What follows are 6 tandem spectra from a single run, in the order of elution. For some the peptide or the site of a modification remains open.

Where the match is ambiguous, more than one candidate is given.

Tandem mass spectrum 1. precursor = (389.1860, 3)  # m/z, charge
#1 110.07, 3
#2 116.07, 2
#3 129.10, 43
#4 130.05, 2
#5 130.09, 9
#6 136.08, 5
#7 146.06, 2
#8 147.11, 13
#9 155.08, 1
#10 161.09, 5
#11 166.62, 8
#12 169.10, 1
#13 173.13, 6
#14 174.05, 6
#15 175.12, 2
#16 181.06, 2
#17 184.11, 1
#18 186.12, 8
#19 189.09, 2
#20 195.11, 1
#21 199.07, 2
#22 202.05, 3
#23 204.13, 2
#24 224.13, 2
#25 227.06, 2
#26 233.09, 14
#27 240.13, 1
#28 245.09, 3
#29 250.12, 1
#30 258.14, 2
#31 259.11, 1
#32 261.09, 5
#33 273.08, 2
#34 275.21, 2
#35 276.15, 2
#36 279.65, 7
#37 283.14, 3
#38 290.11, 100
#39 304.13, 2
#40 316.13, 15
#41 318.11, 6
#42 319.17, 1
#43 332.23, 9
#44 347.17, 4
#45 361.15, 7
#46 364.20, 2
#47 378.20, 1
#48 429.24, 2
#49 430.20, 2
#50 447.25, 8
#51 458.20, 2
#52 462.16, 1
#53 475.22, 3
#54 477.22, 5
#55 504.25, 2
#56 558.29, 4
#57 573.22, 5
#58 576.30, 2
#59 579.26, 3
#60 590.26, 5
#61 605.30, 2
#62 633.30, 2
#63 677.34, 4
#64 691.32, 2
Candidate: KW(diox)QDEDGKK
Confidence: probable, 90%
What each peak is:
#1 110.07, 3 (none)
#2 116.07, 2 (none)
#3 129.10, 43 (y1-18)
#4 130.05, 2 (none)
#5 130.09, 9 (y1-17)
#6 136.08, 5 (none)
#7 146.06, 2 (none)
#8 147.11, 13 (y1)
#9 155.08, 1 (none)
#10 161.09, 5 (none)
#11 166.62, 8 (y3^2+)
#12 169.10, 1 (none)
#13 173.13, 6 (none)
#14 174.05, 6 (none)
#15 175.12, 2 (none)
#16 181.06, 2 (none)
#17 184.11, 1 (none)
#18 186.12, 8 (none)
#19 189.09, 2 (none)
#20 195.11, 1 (none)
#21 199.07, 2 (none)
#22 202.05, 3 (none)
#23 204.13, 2 (none)
#24 224.13, 2 (y4^2+)
#25 227.06, 2 (none)
#26 233.09, 14 (none)
#27 240.13, 1 (none)
#28 245.09, 3 (none)
#29 250.12, 1 (none)
#30 258.14, 2 (none)
#31 259.11, 1 (none)
#32 261.09, 5 (none)
#33 273.08, 2 (none)
#34 275.21, 2 (y2)
#35 276.15, 2 (none)
#36 279.65, 7 (y5-18^2+)
#37 283.14, 3 (none)
#38 290.11, 100 (none)
#39 304.13, 2 (none)
#40 316.13, 15 (none)
#41 318.11, 6 (none)
#42 319.17, 1 (none)
#43 332.23, 9 (y3)
#44 347.17, 4 (b2)
#45 361.15, 7 (none)
#46 364.20, 2 (none)
#47 378.20, 1 (none)
#48 429.24, 2 (y4-18)
#49 430.20, 2 (none)
#50 447.25, 8 (y4)
#51 458.20, 2 (b3-17)
#52 462.16, 1 (int. W(diox)QD)
#53 475.22, 3 (b3)
#54 477.22, 5 (none)
#55 504.25, 2 (none)
#56 558.29, 4 (y5-18)
#57 573.22, 5 (b4-17)
#58 576.30, 2 (y5)
#59 579.26, 3 (none)
#60 590.26, 5 (b4)
#61 605.30, 2 (none)
#62 633.30, 2 (none)
#63 677.34, 4 (none)
#64 691.32, 2 (y6)

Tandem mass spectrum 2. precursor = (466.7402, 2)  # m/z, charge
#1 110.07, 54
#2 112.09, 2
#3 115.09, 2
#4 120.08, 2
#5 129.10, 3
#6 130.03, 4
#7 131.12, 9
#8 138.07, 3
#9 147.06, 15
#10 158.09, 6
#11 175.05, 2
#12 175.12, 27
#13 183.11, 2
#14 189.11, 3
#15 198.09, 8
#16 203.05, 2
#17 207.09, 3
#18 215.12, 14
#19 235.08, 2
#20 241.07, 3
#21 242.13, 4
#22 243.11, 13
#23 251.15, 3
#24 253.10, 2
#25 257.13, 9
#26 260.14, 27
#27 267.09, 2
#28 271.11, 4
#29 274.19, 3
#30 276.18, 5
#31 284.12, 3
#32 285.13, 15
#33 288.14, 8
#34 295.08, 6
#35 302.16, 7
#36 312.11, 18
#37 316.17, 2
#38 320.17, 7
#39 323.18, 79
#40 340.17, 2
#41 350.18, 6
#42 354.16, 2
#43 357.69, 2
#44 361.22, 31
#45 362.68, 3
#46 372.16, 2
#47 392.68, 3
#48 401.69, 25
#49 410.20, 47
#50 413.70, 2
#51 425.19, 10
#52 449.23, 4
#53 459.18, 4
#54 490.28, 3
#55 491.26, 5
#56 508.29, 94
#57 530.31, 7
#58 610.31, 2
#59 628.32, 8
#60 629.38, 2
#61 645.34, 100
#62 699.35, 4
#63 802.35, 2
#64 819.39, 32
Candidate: LC[+71.0371]HFSVR
Confidence: probable, 90%
What each peak is:
#1 110.07, 54 (Imm-H)
#2 112.09, 2 (Imm-R-17)
#3 115.09, 2 (none)
#4 120.08, 2 (Imm-F)
#5 129.10, 3 (none)
#6 130.03, 4 (none)
#7 131.12, 9 (none)
#8 138.07, 3 (none)
#9 147.06, 15 (none)
#10 158.09, 6 (y1-17)
#11 175.05, 2 (none)
#12 175.12, 27 (y1)
#13 183.11, 2 (none)
#14 189.11, 3 (none)
#15 198.09, 8 (none)
#16 203.05, 2 (none)
#17 207.09, 3 (none)
#18 215.12, 14 (none)
#19 235.08, 2 (none)
#20 241.07, 3 (none)
#21 242.13, 4 (none)
#22 243.11, 13 (none)
#23 251.15, 3 (none)
#24 253.10, 2 (none)
#25 257.13, 9 (none)
#26 260.14, 27 (a2)
#27 267.09, 2 (none)
#28 271.11, 4 (none)
#29 274.19, 3 (y2)
#30 276.18, 5 (none)
#31 284.12, 3 (int. C[+71.0371]H-28)
#32 285.13, 15 (int. HF)
#33 288.14, 8 (b2)
#34 295.08, 6 (none)
#35 302.16, 7 (none)
#36 312.11, 18 (int. C[+71.0371]H)
#37 316.17, 2 (none)
#38 320.17, 7 (none)
#39 323.18, 79 (y5^2+)
#40 340.17, 2 (none)
#41 350.18, 6 (none)
#42 354.16, 2 (none)
#43 357.69, 2 (none)
#44 361.22, 31 (y3)
#45 362.68, 3 (none)
#46 372.16, 2 (int. HFS)
#47 392.68, 3 (none)
#48 401.69, 25 (y6-17^2+)
#49 410.20, 47 (y6^2+)
#50 413.70, 2 (none)
#51 425.19, 10 (b3)
#52 449.23, 4 (none)
#53 459.18, 4 (int. C[+71.0371]HF)
#54 490.28, 3 (y4-18)
#55 491.26, 5 (y4-17)
#56 508.29, 94 (y4)
#57 530.31, 7 (none)
#58 610.31, 2 (none)
#59 628.32, 8 (y5-17)
#60 629.38, 2 (none)
#61 645.34, 100 (y5)
#62 699.35, 4 (none)
#63 802.35, 2 (none)
#64 819.39, 32 (y6)

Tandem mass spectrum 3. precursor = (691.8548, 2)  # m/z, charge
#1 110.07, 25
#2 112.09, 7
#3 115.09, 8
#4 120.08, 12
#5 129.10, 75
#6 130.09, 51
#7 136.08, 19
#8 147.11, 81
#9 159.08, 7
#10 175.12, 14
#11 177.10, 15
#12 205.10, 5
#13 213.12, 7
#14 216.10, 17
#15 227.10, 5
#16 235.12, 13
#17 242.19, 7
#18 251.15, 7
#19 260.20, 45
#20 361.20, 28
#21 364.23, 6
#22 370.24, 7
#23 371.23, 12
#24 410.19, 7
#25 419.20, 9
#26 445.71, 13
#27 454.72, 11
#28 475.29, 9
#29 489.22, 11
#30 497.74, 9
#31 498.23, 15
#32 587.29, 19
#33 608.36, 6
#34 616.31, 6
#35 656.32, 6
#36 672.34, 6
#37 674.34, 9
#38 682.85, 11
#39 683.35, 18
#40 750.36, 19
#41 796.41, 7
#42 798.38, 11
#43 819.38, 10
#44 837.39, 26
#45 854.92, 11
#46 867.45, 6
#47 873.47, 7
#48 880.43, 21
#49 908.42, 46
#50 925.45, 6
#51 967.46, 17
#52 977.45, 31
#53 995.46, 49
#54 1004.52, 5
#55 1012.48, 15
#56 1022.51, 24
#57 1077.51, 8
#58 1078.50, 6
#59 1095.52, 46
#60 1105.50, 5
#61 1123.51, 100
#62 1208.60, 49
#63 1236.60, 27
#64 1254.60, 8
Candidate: GFRPEYSASQLK
Confidence: secure, 99%
What each peak is:
#1 110.07, 25 (none)
#2 112.09, 7 (Imm-R-17)
#3 115.09, 8 (none)
#4 120.08, 12 (Imm-F)
#5 129.10, 75 (y1-18)
#6 130.09, 51 (y1-17)
#7 136.08, 19 (Imm-Y)
#8 147.11, 81 (y1)
#9 159.08, 7 (int. SA)
#10 175.12, 14 (none)
#11 177.10, 15 (a2)
#12 205.10, 5 (b2)
#13 213.12, 7 (none)
#14 216.10, 17 (int. SQ)
#15 227.10, 5 (int. PE)
#16 235.12, 13 (none)
#17 242.19, 7 (y2-18)
#18 251.15, 7 (none)
#19 260.20, 45 (y2)
#20 361.20, 28 (b3)
#21 364.23, 6 (none)
#22 370.24, 7 (y3-18)
#23 371.23, 12 (y3-17)
#24 410.19, 7 (b7-18^2+)
#25 419.20, 9 (b7^2+)
#26 445.71, 13 (b8-18^2+)
#27 454.72, 11 (b8^2+)
#28 475.29, 9 (none)
#29 489.22, 11 (b9-18^2+)
#30 497.74, 9 (none)
#31 498.23, 15 (b9^2+)
#32 587.29, 19 (b5)
#33 608.36, 6 (none)
#34 616.31, 6 (none)
#35 656.32, 6 (none)
#36 672.34, 6 (none)
#37 674.34, 9 (none)
#38 682.85, 11 (p-18^2+)
#39 683.35, 18 (p-17^2+)
#40 750.36, 19 (b6)
#41 796.41, 7 (y7)
#42 798.38, 11 (none)
#43 819.38, 10 (b7-18)
#44 837.39, 26 (b7)
#45 854.92, 11 (none)
#46 867.45, 6 (none)
#47 873.47, 7 (none)
#48 880.43, 21 (a8)
#49 908.42, 46 (b8)
#50 925.45, 6 (y8)
#51 967.46, 17 (a9)
#52 977.45, 31 (b9-18)
#53 995.46, 49 (b9)
#54 1004.52, 5 (none)
#55 1012.48, 15 (none)
#56 1022.51, 24 (y9)
#57 1077.51, 8 (none)
#58 1078.50, 6 (none)
#59 1095.52, 46 (a10)
#60 1105.50, 5 (b10-18)
#61 1123.51, 100 (b10)
#62 1208.60, 49 (a11)
#63 1236.60, 27 (b11)
#64 1254.60, 8 (none)

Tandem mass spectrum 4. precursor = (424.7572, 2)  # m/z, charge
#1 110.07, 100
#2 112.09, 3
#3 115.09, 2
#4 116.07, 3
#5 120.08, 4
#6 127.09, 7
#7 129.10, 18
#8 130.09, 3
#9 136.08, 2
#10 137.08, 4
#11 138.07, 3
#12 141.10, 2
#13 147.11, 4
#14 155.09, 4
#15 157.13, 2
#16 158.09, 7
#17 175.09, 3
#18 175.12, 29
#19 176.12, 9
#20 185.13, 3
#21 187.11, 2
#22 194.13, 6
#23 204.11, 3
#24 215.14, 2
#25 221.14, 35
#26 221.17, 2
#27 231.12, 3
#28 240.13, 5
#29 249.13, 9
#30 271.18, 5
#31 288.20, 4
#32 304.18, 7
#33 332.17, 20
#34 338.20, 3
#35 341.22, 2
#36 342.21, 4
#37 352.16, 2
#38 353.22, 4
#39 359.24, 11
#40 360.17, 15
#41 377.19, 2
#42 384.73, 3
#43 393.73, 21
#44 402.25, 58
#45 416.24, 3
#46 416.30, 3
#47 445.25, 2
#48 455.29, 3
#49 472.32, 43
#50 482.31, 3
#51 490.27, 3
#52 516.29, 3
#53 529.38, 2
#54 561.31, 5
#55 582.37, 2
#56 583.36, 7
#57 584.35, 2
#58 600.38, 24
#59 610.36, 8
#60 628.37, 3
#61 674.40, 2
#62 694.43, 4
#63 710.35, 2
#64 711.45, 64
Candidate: HKE(-h2o)LLAR
Confidence: uncertain, 50%
Alternative assignments: HKE(-h2o)LALR (outside chance, 35%)
What each peak is under the best match:
#1 110.07, 100 (Imm-H)
#2 112.09, 3 (Imm-R-17)
#3 115.09, 2 (none)
#4 116.07, 3 (none)
#5 120.08, 4 (none)
#6 127.09, 7 (none)
#7 129.10, 18 (none)
#8 130.09, 3 (none)
#9 136.08, 2 (none)
#10 137.08, 4 (none)
#11 138.07, 3 (none)
#12 141.10, 2 (none)
#13 147.11, 4 (none)
#14 155.09, 4 (none)
#15 157.13, 2 (int. LA-28)
#16 158.09, 7 (y1-17)
#17 175.09, 3 (none)
#18 175.12, 29 (y1)
#19 176.12, 9 (none)
#20 185.13, 3 (int. LA)
#21 187.11, 2 (none)
#22 194.13, 6 (none)
#23 204.11, 3 (none)
#24 215.14, 2 (none)
#25 221.14, 35 (none)
#26 221.17, 2 (none)
#27 231.12, 3 (none)
#28 240.13, 5 (int. KE(-h2o))
#29 249.13, 9 (b2-17)
#30 271.18, 5 (none)
#31 288.20, 4 (none)
#32 304.18, 7 (none)
#33 332.17, 20 (none)
#34 338.20, 3 (none)
#35 341.22, 2 (none)
#36 342.21, 4 (y3-17)
#37 352.16, 2 (none)
#38 353.22, 4 (int. KE(-h2o)L)
#39 359.24, 11 (y3)
#40 360.17, 15 (b3-17)
#41 377.19, 2 (b3)
#42 384.73, 3 (none)
#43 393.73, 21 (none)
#44 402.25, 58 (none)
#45 416.24, 3 (p-17^2+)
#46 416.30, 3 (none)
#47 445.25, 2 (none)
#48 455.29, 3 (y4-17)
#49 472.32, 43 (y4)
#50 482.31, 3 (none)
#51 490.27, 3 (b4)
#52 516.29, 3 (none)
#53 529.38, 2 (none)
#54 561.31, 5 (none)
#55 582.37, 2 (none)
#56 583.36, 7 (y5)
#57 584.35, 2 (none)
#58 600.38, 24 (none)
#59 610.36, 8 (none)
#60 628.37, 3 (none)
#61 674.40, 2 (b6)
#62 694.43, 4 (none)
#63 710.35, 2 (none)
#64 711.45, 64 (y6)

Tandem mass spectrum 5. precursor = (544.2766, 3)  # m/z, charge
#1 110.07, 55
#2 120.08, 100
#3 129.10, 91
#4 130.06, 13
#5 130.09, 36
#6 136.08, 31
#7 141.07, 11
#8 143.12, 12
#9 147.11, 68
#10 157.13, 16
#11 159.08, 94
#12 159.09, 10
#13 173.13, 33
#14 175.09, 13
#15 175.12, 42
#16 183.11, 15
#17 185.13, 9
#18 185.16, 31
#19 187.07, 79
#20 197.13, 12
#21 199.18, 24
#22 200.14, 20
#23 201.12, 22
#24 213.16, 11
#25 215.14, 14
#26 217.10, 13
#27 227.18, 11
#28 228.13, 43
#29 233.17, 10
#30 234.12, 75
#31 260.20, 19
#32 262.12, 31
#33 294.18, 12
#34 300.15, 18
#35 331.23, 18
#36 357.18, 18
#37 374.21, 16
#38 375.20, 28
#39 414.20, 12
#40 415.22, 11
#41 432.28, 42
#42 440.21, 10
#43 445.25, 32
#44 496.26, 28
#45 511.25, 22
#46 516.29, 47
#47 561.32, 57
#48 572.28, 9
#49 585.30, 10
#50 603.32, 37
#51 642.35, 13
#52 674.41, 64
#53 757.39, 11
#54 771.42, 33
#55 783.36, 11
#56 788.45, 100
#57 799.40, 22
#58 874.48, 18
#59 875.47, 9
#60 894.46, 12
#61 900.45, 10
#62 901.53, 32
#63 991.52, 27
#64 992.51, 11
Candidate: NFILDQTN(-nh3)VSAAAQR
Confidence: favoured, 65%
Alternative assignments: NFILDQ(-nh3)TNVSAAAQR (outside chance, 5%)
What each peak is under the best match:
#1 110.07, 55 (none)
#2 120.08, 100 (Imm-F)
#3 129.10, 91 (none)
#4 130.06, 13 (none)
#5 130.09, 36 (none)
#6 136.08, 31 (none)
#7 141.07, 11 (none)
#8 143.12, 12 (none)
#9 147.11, 68 (none)
#10 157.13, 16 (none)
#11 159.08, 94 (none)
#12 159.09, 10 (none)
#13 173.13, 33 (none)
#14 175.09, 13 (none)
#15 175.12, 42 (y1)
#16 183.11, 15 (none)
#17 185.13, 9 (none)
#18 185.16, 31 (none)
#19 187.07, 79 (none)
#20 197.13, 12 (none)
#21 199.18, 24 (none)
#22 200.14, 20 (none)
#23 201.12, 22 (none)
#24 213.16, 11 (none)
#25 215.14, 14 (none)
#26 217.10, 13 (none)
#27 227.18, 11 (none)
#28 228.13, 43 (none)
#29 233.17, 10 (none)
#30 234.12, 75 (a2)
#31 260.20, 19 (none)
#32 262.12, 31 (b2)
#33 294.18, 12 (none)
#34 300.15, 18 (none)
#35 331.23, 18 (none)
#36 357.18, 18 (none)
#37 374.21, 16 (y3)
#38 375.20, 28 (b3)
#39 414.20, 12 (none)
#40 415.22, 11 (none)
#41 432.28, 42 (none)
#42 440.21, 10 (none)
#43 445.25, 32 (y4)
#44 496.26, 28 (none)
#45 511.25, 22 (none)
#46 516.29, 47 (y5)
#47 561.32, 57 (none)
#48 572.28, 9 (y11^2+)
#49 585.30, 10 (b5-18)
#50 603.32, 37 (b5)
#51 642.35, 13 (none)
#52 674.41, 64 (none)
#53 757.39, 11 (none)
#54 771.42, 33 (none)
#55 783.36, 11 (none)
#56 788.45, 100 (none)
#57 799.40, 22 (y8)
#58 874.48, 18 (none)
#59 875.47, 9 (none)
#60 894.46, 12 (none)
#61 900.45, 10 (y9)
#62 901.53, 32 (none)
#63 991.52, 27 (none)
#64 992.51, 11 (none)

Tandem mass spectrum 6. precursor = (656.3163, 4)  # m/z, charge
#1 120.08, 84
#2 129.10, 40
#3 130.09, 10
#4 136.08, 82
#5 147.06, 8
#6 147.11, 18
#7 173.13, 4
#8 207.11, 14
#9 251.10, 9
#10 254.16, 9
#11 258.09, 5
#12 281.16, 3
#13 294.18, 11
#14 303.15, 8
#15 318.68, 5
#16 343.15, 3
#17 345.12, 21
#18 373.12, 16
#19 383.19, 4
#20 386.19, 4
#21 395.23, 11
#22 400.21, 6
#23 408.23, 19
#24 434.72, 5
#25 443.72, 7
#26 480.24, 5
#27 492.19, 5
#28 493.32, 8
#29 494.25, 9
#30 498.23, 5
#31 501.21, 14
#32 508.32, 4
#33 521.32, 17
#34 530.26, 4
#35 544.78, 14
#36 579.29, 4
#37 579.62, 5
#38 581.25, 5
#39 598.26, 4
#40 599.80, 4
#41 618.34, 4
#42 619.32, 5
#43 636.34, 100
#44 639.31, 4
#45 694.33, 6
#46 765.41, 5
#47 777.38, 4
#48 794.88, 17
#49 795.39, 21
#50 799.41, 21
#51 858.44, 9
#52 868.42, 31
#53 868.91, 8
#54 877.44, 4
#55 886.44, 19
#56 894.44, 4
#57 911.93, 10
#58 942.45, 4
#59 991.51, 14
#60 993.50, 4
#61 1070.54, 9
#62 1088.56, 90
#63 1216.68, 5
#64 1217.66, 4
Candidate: no peptide assigned

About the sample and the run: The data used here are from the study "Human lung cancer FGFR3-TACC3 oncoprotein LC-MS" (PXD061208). Sample species: Homo sapiens. Experimental condition: strain: A549; material: cell lysate immunoprecipitate; genotype: FGFR3 overexpression; extract: anti-FLAG immunoprecipitation. Proteolytic enzyme: trypsin. Instrument = Orbitrap Exploris 480; fragmentation = HCD.